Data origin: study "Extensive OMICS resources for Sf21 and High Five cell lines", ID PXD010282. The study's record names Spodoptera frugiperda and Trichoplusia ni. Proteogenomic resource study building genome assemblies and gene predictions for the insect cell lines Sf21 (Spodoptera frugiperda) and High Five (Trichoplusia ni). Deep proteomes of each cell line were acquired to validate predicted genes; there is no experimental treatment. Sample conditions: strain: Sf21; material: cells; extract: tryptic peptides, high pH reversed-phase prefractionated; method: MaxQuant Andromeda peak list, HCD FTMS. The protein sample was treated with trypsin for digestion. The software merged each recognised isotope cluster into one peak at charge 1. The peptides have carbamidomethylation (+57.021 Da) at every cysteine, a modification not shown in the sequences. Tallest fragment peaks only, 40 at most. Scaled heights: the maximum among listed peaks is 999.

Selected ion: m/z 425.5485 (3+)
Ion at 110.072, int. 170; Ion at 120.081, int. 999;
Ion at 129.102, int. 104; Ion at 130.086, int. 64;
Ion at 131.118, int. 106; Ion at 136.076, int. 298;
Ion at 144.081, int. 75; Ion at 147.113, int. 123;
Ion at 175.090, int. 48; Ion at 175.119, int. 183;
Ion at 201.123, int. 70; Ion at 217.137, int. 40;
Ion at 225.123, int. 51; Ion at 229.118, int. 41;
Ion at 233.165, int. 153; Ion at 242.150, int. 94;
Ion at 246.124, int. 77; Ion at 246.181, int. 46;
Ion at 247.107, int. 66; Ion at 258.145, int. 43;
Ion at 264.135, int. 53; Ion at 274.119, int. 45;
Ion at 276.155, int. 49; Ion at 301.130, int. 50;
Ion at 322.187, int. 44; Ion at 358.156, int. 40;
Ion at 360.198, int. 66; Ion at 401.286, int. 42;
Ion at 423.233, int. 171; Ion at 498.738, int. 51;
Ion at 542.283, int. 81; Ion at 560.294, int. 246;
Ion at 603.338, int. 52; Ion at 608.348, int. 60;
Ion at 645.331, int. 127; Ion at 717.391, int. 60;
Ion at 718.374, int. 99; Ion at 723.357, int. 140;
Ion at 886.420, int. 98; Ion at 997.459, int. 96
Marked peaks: y1 +R at 175.119, y2 +F at 322.187, y3 +T at 423.233, y4 +H at 560.294, y5 +Y at 723.357, y6 +Y at 886.420, y4-H2O at 542.283, y7-NH3 at 997.459, y7-H2O^2 at 498.738, a2 at 233.165, internal-LQ at 242.150, internal-YH at 301.130, immonium H at 110.072, immonium F at 120.081, immonium Y at 136.076
Interpretation: FLQYYHTFR
Confidence: 0.99
Modifications: none
Calculated mass: 1273.6244 Da
Mass error: -0.6 ppm
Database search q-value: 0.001